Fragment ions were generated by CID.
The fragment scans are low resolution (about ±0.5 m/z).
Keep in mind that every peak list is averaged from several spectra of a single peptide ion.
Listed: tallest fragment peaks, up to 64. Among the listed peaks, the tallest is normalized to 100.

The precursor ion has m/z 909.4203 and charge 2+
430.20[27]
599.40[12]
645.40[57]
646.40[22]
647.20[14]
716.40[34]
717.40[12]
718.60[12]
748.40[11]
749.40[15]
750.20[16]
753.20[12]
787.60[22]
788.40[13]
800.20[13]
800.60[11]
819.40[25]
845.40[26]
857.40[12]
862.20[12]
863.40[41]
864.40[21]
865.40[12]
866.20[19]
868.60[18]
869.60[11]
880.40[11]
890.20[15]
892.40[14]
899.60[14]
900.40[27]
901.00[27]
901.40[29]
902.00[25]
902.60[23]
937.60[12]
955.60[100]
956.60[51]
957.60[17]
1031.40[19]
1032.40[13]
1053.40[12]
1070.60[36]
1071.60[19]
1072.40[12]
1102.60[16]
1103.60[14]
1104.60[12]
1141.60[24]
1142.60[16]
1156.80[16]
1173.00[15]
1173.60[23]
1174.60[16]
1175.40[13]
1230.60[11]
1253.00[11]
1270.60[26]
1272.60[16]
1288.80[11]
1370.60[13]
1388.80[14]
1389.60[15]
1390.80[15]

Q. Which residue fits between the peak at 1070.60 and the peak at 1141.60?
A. Observed difference: 71.00. Matching residue: alanine (A). Residue mass: 71.04.

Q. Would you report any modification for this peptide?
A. No, none to report.

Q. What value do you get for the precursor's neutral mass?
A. It is 1816.826 Da, since (m/z − 1.00728) × 2 gives that value.

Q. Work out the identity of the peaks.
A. 430.20 (y4+) | 645.40 (y7+) | 716.40 (y8+) | 787.60 (y9+) | 955.60 (y11+) | 1070.60 (y12+) | 1141.60 (y13+) | 1270.60 (y14+) | 800.60 (y17++) | 748.40 (b7+) | 863.40 (b8+) | 1031.40 (b10+) | 1102.60 (b11+) | 1173.60 (b12+) | 1230.60 (b13+) | 1388.80 (b15+) | 845.40 (b8-H2O+) | 1370.60 (b15-H2O+) | 900.40 (precursor-H2O++) | 646.40 (y7+ isotope) | 717.40 (y8+ isotope) | 788.40 (y9+ isotope) | 864.40 (b8+ isotope) | 956.60 (y11+ isotope) | 1032.40 (b10+ isotope) | 1071.60 (y12+ isotope) | 1142.60 (y13+ isotope) | 1174.60 (b12+ isotope)

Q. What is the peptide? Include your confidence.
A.
#1 MSDTLEADPAAAGGTPSAR [secure]